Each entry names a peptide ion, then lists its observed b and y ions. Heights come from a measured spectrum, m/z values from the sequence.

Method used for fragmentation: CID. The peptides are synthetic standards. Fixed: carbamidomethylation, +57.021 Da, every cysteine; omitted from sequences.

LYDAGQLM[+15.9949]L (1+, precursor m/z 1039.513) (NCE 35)
- mz=392.221, RelativeIntensity=13, id=y3
- mz=463.219, RelativeIntensity=3, id=b4
- mz=520.280, RelativeIntensity=6, id=y4
- mz=577.301, RelativeIntensity=15, id=y5
- mz=648.339, RelativeIntensity=60, id=y6
- mz=761.383, RelativeIntensity=68, id=b7
- mz=763.365, RelativeIntensity=39, id=y7
- mz=908.418, RelativeIntensity=100, id=b8
- mz=926.429, RelativeIntensity=9, id=y8

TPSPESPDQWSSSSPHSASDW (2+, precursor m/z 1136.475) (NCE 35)
- mz=383.193, RelativeIntensity=1, id=b4
- mz=512.235, RelativeIntensity=12, id=b5
- mz=565.225, RelativeIntensity=2, id=y5
- mz=599.267, RelativeIntensity=7, id=b6
- mz=696.320, RelativeIntensity=1, id=b7
- mz=702.284, RelativeIntensity=2, id=y6
- mz=788.819, RelativeIntensity=14, id=y14++
- mz=799.337, RelativeIntensity=11, id=y7
- mz=811.347, RelativeIntensity=40, id=b8
- mz=837.345, RelativeIntensity=6, id=y15++
- mz=854.366, RelativeIntensity=12, id=b16++
- mz=880.861, RelativeIntensity=14, id=y16++
- mz=886.369, RelativeIntensity=47, id=y8
- mz=897.882, RelativeIntensity=2, id=b17++
- mz=933.400, RelativeIntensity=14, id=b18++
- mz=939.405, RelativeIntensity=7, id=b9
- mz=945.382, RelativeIntensity=4, id=y17++
- mz=973.401, RelativeIntensity=21, id=y9
- mz=976.917, RelativeIntensity=11, id=b19++
- mz=993.909, RelativeIntensity=100, id=y18++
- mz=1034.430, RelativeIntensity=2, id=b20++
- mz=1037.425, RelativeIntensity=69, id=y19++
- mz=1060.433, RelativeIntensity=17, id=y10
- mz=1085.951, RelativeIntensity=11, id=y20++
- mz=1125.485, RelativeIntensity=4, id=b10
- mz=1147.465, RelativeIntensity=19, id=y11
- mz=1212.517, RelativeIntensity=6, id=b11
- mz=1299.549, RelativeIntensity=6, id=b12
- mz=1333.544, RelativeIntensity=26, id=y12
- mz=1386.581, RelativeIntensity=14, id=b13
- mz=1461.603, RelativeIntensity=15, id=y13
- mz=1473.613, RelativeIntensity=4, id=b14
- mz=1576.630, RelativeIntensity=4, id=y14
- mz=1673.683, RelativeIntensity=26, id=y15
- mz=1707.724, RelativeIntensity=5, id=b16
- mz=1760.715, RelativeIntensity=20, id=y16
- mz=1889.757, RelativeIntensity=1, id=y17
- mz=1986.810, RelativeIntensity=5, id=y18

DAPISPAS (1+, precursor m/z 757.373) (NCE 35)
- mz=274.140, RelativeIntensity=17, id=y3
- mz=361.172, RelativeIntensity=19, id=y4
- mz=397.208, RelativeIntensity=3, id=b4
- mz=484.240, RelativeIntensity=52, id=b5
- mz=571.309, RelativeIntensity=100, id=y6
- mz=581.293, RelativeIntensity=2, id=b6
- mz=642.346, RelativeIntensity=2, id=y7
- mz=652.330, RelativeIntensity=18, id=b7

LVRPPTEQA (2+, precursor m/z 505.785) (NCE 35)
- mz=213.160, RelativeIntensity=8, id=b2
- mz=218.114, RelativeIntensity=6, id=y2
- mz=347.156, RelativeIntensity=1, id=y3
- mz=369.261, RelativeIntensity=44, id=b3
- mz=397.232, RelativeIntensity=5, id=b7++
- mz=448.204, RelativeIntensity=2, id=y4
- mz=461.261, RelativeIntensity=100, id=b8++
- mz=642.309, RelativeIntensity=41, id=y6
- mz=664.414, RelativeIntensity=6, id=b6
- mz=793.457, RelativeIntensity=21, id=b7
- mz=798.410, RelativeIntensity=20, id=y7

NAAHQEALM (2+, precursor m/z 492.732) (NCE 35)
- mz=150.058, RelativeIntensity=18, id=y1
- mz=186.087, RelativeIntensity=2, id=b2
- mz=263.142, RelativeIntensity=19, id=y2
- mz=334.180, RelativeIntensity=3, id=y3
- mz=361.664, RelativeIntensity=8, id=b7++
- mz=394.183, RelativeIntensity=2, id=b4
- mz=400.192, RelativeIntensity=4, id=y7++
- mz=418.206, RelativeIntensity=56, id=b8++
- mz=435.711, RelativeIntensity=2, id=y8++
- mz=463.222, RelativeIntensity=2, id=y4
- mz=522.242, RelativeIntensity=7, id=b5
- mz=591.281, RelativeIntensity=1, id=y5
- mz=651.284, RelativeIntensity=9, id=b6
- mz=722.322, RelativeIntensity=44, id=b7
- mz=728.340, RelativeIntensity=2, id=y6
- mz=799.377, RelativeIntensity=7, id=y7
- mz=835.406, RelativeIntensity=100, id=b8

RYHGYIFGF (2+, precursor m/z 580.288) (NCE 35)
- mz=166.086, RelativeIntensity=4, id=y1
- mz=223.108, RelativeIntensity=13, id=y2
- mz=257.630, RelativeIntensity=2, id=b4++
- mz=320.172, RelativeIntensity=6, id=b2
- mz=339.161, RelativeIntensity=17, id=b5++
- mz=370.176, RelativeIntensity=31, id=y3
- mz=395.703, RelativeIntensity=58, id=b6++
- mz=457.231, RelativeIntensity=18, id=b3
- mz=469.238, RelativeIntensity=60, id=b7++
- mz=483.260, RelativeIntensity=14, id=y4
- mz=497.748, RelativeIntensity=90, id=b8++
- mz=514.252, RelativeIntensity=10, id=b4
- mz=646.324, RelativeIntensity=3, id=y5
- mz=677.315, RelativeIntensity=39, id=b5
- mz=703.345, RelativeIntensity=4, id=y6
- mz=790.399, RelativeIntensity=100, id=b6
- mz=840.404, RelativeIntensity=6, id=y7
- mz=937.468, RelativeIntensity=18, id=b7
- mz=994.489, RelativeIntensity=9, id=b8